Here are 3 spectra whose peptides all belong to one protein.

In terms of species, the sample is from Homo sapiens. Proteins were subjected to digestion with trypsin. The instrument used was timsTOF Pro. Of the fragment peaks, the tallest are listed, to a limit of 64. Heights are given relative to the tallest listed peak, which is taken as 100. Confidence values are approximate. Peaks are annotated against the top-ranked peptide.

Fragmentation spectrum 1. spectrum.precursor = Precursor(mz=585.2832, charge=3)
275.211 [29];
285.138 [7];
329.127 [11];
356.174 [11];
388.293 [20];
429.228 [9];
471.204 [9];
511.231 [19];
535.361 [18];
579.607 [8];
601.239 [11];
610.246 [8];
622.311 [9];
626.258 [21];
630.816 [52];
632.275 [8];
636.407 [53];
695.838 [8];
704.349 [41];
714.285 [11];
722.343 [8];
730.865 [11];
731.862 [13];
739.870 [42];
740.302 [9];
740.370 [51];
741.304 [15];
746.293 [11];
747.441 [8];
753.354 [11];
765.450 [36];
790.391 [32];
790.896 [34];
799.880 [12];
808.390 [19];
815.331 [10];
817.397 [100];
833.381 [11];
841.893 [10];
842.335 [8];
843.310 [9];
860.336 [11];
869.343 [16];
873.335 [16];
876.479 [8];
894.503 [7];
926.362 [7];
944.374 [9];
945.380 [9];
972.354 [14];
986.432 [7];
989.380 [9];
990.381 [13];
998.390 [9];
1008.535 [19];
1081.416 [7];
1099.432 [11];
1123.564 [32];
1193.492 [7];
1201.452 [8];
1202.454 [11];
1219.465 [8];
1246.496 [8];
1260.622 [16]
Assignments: 275.21: y2, 388.29: y3, 535.36: y4, 636.41: y5, 765.45: y6, 894.50: y7, 1008.54: y8, 1123.56: y9, 1260.62: y10, 630.82: y10²⁺, 704.35: y11²⁺, 739.87: y12²⁺, 790.39: y13²⁺, 746.29: b6, 860.34: b7, 989.38: b8, 1219.47: b10, 610.25: b10²⁺, 747.44: y6-H2O, 876.48: y7-H2O, 622.31: y10-NH3²⁺, 695.84: y11-NH3²⁺, 730.87: y12-H2O²⁺, 329.13: b3-H2O, 842.34: b7-H2O, 843.31: b7-NH3, 972.35: b8-NH3, 1201.45: b10-H2O, 1202.45: b10-NH3, 601.24: b10-H2O²⁺, 579.61: parent-NH3³⁺, 356.17: internal-AFH, 740.37: y12²⁺ 13C, 790.90: y13²⁺ 13C
Proposed sequence: C[Propionamide]TAFHDNEETFLKK, probability 99%

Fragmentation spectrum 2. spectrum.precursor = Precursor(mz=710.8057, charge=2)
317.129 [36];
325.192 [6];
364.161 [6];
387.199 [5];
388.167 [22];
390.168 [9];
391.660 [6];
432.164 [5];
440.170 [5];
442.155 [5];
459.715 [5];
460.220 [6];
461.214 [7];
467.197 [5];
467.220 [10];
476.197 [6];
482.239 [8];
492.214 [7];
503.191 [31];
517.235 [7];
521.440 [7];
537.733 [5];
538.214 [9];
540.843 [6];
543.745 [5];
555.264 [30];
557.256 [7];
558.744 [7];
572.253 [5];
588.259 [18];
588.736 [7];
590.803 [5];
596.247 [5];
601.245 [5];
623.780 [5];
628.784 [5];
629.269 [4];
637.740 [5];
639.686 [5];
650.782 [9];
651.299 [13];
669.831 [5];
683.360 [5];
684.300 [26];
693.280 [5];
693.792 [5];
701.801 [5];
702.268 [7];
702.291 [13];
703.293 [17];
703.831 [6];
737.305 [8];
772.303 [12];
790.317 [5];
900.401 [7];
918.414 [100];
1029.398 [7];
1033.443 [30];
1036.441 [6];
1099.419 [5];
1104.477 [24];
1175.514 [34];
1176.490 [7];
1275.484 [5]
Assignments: 555.26: y4, 684.30: y5, 918.41: y7, 459.72: y7²⁺, 1033.44: y8, 1104.48: y9, 1175.51: y10, 588.26: y10²⁺, 623.78: y11²⁺, 317.13: b3, 388.17: b4, 503.19: b5, 737.31: b7, 637.74: b11²⁺, 900.40: y7-H2O, 543.75: y9-H2O²⁺, 701.80: parent-H2O²⁺, 702.29: parent-NH3²⁺, 364.16: internal-PHE
Proposed sequence: C[Propionamide]AAADPHEC[Propionamide]YAK, probability 99%

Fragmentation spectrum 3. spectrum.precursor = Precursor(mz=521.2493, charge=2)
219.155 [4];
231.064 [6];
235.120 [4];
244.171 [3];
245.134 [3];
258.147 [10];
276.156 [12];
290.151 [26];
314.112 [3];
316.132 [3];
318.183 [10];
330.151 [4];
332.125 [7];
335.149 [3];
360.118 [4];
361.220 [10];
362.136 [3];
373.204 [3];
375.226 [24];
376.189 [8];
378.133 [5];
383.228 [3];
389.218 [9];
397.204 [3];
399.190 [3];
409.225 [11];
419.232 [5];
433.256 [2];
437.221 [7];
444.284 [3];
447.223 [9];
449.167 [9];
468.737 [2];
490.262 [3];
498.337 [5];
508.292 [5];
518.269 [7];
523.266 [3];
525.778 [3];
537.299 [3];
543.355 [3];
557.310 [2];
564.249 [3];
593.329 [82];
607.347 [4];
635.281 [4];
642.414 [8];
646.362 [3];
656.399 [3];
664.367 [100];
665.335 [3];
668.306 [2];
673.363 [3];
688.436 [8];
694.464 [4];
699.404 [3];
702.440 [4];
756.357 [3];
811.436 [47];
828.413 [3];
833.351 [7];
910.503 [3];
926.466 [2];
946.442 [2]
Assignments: 276.16: y2, 375.23: y3, 593.33: y5, 664.37: y6, 811.44: y7, 926.47: y8, 231.06: b2, 378.13: b3, 449.17: b4, 258.15: y2-H2O, 646.36: y6-H2O, 360.12: b3-H2O, 290.15: internal-FAA, 318.18: internal-AFV, 376.19: internal-FVE, 389.22: internal-AAFV, 437.22: internal-FAAF, 447.22: internal-AFVE
Proposed sequence: DDFAAFVEK, probability 99%

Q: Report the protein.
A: Albumin (ALB, P02768).

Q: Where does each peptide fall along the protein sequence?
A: CTAFHDNEETFLKK (148-161), CAAADPHECYAK (385-396), DDFAAFVEK (573-581).

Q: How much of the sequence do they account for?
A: Residue count: 35 covered of 609 total (6%).